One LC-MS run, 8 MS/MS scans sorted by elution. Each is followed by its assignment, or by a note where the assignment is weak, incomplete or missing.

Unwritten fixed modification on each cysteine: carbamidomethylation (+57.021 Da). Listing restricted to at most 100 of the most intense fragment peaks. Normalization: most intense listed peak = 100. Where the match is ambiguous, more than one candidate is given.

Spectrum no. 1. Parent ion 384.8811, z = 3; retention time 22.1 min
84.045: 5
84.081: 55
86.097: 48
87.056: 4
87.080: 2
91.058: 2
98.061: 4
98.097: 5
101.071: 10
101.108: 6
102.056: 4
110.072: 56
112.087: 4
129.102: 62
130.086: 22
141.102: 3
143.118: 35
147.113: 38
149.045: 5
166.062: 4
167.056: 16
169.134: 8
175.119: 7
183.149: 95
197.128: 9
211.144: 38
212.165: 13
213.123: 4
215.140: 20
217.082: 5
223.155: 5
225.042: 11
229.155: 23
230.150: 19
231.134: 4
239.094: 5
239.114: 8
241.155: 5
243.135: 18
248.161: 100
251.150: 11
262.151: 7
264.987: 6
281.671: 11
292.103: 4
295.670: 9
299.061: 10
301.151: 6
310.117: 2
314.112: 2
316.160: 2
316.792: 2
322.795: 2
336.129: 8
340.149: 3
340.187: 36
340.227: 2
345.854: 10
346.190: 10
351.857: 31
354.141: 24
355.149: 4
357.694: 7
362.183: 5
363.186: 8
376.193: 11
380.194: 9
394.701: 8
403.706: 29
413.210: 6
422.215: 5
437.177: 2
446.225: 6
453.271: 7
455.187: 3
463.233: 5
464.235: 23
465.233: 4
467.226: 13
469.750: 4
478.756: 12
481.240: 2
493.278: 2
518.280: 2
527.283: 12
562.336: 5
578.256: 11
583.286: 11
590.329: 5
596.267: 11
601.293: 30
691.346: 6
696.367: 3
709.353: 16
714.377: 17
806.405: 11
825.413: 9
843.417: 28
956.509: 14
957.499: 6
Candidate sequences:
1. VPLEIHTDTK 0.99
Precursor mass error: +2.5 ppm
Identified fragments:
y2 248.161
y1-18 129.102
imm(H) 110.072
imm(K-17) 84.081
imm(L/I) 86.097
y1 147.113
internal PLE 340.187
y9^3+ 351.857
y5 601.293
y7 843.417
internal HTD 354.141
y4 464.235
y1-17 130.086
y2-18 230.150
y6 714.377
y8 956.509
internal IHTD 467.226
y9^2+ 527.283
y8^2+ 478.756
y5-18 583.286
y7-18 825.413
internal EIH 380.194
b2 197.128
a2 169.134
y3 363.186
internal HTD-18 336.129
y6^2+ 357.694
internal PLEI 453.271
imm(K) 101.108
y5^2+ 301.151
y4-18 446.225
y7-18^2+ 413.210
y7^2+ 422.215
imm(E-18) 84.045
internal EIH-18 362.183
internal PLEIH 590.329
imm(E) 102.056
y2-17 231.134
y8-18^2+ 469.750
internal HTDT 455.187
y6-18 696.367
y9-18^2+ 518.280
internal EIHT 481.240
internal LEIH 493.278

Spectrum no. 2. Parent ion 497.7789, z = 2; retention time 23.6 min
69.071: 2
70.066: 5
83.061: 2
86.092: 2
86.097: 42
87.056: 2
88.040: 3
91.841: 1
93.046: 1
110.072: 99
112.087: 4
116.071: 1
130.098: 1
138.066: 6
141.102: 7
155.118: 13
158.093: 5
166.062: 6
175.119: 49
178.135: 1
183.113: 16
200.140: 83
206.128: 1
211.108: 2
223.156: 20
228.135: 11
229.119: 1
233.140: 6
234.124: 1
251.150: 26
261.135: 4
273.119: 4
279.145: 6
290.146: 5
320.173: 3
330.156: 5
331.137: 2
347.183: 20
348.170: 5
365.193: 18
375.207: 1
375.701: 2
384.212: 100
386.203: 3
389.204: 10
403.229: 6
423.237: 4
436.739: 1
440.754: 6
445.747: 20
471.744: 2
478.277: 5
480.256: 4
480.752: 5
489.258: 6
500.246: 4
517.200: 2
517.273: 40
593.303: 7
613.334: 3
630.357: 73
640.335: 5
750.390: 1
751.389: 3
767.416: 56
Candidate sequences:
1. NIHLNLDR 0.99
Precursor mass error: +7.7 ppm
Identified fragments:
y6^2+ 384.212
imm(H) 110.072
a2 200.140
y5 630.357
y6 767.416
y1 175.119
imm(L/I) 86.097
y4 517.273
internal IH 251.150
internal IH-28 223.156
b3-18 347.183
b3 365.193
b2 228.135
y7^2+ 440.754
y3 403.229
parent-17^2+ 489.258
b4 478.277
b3-17 348.170
y1-17 158.093
y2 290.146
imm(R-17) 112.087
y4-17 500.246
y2-17 273.119
imm(D) 88.040
y3-17 386.203
y5-17 613.334
b2-17 211.108
a1 87.056
y6-17^2+ 375.701
y6-17 750.390
y6-18^2+ 375.207
internal LD 229.119

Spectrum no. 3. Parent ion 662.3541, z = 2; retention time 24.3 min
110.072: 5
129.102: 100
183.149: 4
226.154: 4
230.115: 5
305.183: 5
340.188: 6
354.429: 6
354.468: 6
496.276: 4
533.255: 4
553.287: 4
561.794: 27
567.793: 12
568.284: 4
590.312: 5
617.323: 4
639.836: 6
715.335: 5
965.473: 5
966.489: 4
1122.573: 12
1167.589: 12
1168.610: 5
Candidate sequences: not identified

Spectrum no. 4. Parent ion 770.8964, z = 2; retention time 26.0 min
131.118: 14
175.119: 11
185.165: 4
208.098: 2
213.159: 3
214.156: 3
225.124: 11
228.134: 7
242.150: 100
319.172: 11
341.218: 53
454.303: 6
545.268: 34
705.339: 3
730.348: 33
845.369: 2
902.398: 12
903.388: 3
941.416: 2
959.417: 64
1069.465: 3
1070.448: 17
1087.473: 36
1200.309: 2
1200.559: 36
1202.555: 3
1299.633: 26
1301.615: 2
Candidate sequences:
1. LQVISDFDM(+15.99)TLSR 0.90
Precursor mass error: +11.6 ppm
Identified fragments:
b2 242.150
b3 341.218
y9 1087.473
y10 1200.559
y11 1299.633
y9-17 1070.448
b2-17 225.124
y1 175.119
internal QV 228.134
b4 454.303
internal VI-28 185.165
y9-18 1069.465
internal VI 213.159
a2 214.156
y12-18^2+ 705.339

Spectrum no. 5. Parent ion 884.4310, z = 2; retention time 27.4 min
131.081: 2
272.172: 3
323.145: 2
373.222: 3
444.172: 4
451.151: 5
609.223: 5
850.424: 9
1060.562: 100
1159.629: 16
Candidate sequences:
1. SASSEM(+15.99)VPITTSSTTPR 0.90
Precursor mass error: +6.7 ppm
Identified fragments:
y10 1060.562
y11 1159.629
y8 850.424
b6 609.223
internal SSEM(+15.99) 451.151
b5-18 444.172
y2 272.172
y3 373.222
a2 131.081

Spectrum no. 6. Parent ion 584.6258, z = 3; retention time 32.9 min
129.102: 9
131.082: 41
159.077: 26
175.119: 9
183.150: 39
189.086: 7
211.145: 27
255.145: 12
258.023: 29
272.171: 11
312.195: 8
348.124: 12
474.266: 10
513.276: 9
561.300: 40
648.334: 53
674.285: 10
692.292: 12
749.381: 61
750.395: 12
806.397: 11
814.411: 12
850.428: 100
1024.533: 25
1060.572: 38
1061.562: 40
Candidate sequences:
1. SASSEMVPITTSSTTPR 0.99
Precursor mass error: +8.5 ppm
Identified fragments:
y8 850.428
y7 749.381
y6 648.334
a2 131.082
y5 561.300
internal PI-28 183.150
y10 1060.572
internal PI 211.145
b2 159.077
y2-17 255.145
internal SEM 348.124
b7 692.292
y2 272.171
b7-18 674.285
y4 474.266
y1 175.119
internal PIT 312.195
internal TS 189.086

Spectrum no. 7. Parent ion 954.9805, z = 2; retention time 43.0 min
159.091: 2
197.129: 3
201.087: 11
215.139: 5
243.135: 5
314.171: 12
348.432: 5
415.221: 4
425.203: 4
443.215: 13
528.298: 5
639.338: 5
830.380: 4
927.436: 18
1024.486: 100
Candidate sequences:
1. ELAEITLDPPPNCSAGPK 0.90
Precursor mass error: +8.7 ppm
Identified fragments:
y10 1024.486
y9 927.436
b4 443.215
b3 314.171
internal AE 201.087
b6-18 639.338
a2 215.139
b2 243.135
y8 830.380
a4 415.221
b4-18 425.203

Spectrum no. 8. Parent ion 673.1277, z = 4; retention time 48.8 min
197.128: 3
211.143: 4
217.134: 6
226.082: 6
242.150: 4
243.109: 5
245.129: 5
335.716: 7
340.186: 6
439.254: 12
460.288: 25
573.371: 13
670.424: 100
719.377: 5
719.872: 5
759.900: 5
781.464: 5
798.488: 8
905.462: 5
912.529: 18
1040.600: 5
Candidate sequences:
1. VPLEIHTDTKGTPFIQNQPIATLR 0.90
Precursor mass error: +8.1 ppm
Identified fragments:
y6 670.424
y4 460.288
y8 912.529
y5 573.371
b4 439.254
y7 798.488
y6^2+ 335.716
internal PF-28 217.134
internal PLE 340.186
internal QN 243.109
b8 905.462
y7-17 781.464
b14-18^2+ 759.900
internal PF 245.129
internal PL 211.143
internal IQ 242.150
b2 197.128

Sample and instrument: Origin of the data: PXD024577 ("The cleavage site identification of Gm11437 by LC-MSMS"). Species sampled: Mus musculus. The study aims to find the cleavage site that produces Famsin, the N-terminal cleavage product of the single-transmembrane protein Gm11437. The N-terminal product was purified from the culture medium of Sf9 insect cells infected with Gm11437-FLAG-His. The protein gel band was digested with different protease combinations and analysed by LC-MS/MS to map its sequence. Sample conditions: strain: Sf9 cells; material: purified protein from culture medium (gel band); genotype: expression of mouse Gm11437-FLAG-His; extract: in-gel digestion. Proteins were cut into peptides with trypsin. Spectrometer: Q Exactive.